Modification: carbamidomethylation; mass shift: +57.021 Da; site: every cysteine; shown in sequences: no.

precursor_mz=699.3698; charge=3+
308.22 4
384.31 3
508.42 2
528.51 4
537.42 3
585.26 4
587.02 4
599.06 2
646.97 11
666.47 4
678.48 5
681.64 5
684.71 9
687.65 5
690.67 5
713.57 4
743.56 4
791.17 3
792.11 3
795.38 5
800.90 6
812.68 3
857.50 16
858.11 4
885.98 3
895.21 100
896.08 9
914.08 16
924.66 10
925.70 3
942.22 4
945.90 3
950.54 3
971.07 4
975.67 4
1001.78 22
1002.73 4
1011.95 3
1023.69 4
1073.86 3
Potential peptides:
1. RLFVIGGGDSAVEEGTFLTK, probability 99%
Monoisotopic mass: 2095.0950 Da
Precursor mass error: -3.5 ppm
Intensity explained: 19%
Source protein: Thioredoxin reductase (trxB, P66010)
Protein positions: 146-165
Residues whose order the peaks leave open: R1-L2, F3-V4, I5-G7, G8-A11, G15-T16, F17-T19
What each peak is: 914.08 [y18++]; 924.66 [y8]; 743.56 [b7]; 666.47 [y6]; 975.67 [b19++]; 587.02 [b12++]; 1023.69 [y9]; 537.42 [b11++]; 925.70 [y8 13C]; 1073.86 [b11]; 791.17 [y16++]; 508.42 [y4]

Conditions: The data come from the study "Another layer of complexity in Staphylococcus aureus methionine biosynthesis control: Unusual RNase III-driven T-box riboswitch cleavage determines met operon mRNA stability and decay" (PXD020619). Biological source: Staphylococcus aureus subsp. aureus str. Newman. enzyme=trypsin. Fragment tolerance: 0.5 m/z.